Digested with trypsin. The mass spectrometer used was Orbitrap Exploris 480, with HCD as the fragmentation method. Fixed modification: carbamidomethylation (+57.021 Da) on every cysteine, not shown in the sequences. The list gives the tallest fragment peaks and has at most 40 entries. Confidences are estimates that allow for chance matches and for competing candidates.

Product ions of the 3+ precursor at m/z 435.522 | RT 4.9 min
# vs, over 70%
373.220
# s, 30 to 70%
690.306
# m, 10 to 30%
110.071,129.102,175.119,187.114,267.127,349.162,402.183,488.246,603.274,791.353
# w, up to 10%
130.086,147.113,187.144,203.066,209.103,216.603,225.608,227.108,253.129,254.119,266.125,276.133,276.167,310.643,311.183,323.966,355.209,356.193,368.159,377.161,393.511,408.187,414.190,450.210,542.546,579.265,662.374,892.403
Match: M[+15.9949]GAHTTSDDPTR, very strong, 99%
Formula: C50H81N17O22S | Monoisotopic mass: 1303.5463 Da | Matched intensity: 69% | Precursor neutral mass: 1303.544 Da
Fragment annotation:
Imm-H 110.07
y1 175.12
y3++ 187.11
internal SD 203.07
internal AH 209.10
internal GAH 266.13
y2 276.17
b4-CH4SO 349.16
y3-H2O 355.21
y3-NH3 356.19
y3 373.22
precursor-CH4SO+++ 414.19
b5-CH4SO 450.21
y4 488.25
y11++ 579.27
y5 603.27
y6 690.31
y7 791.35
y8 892.40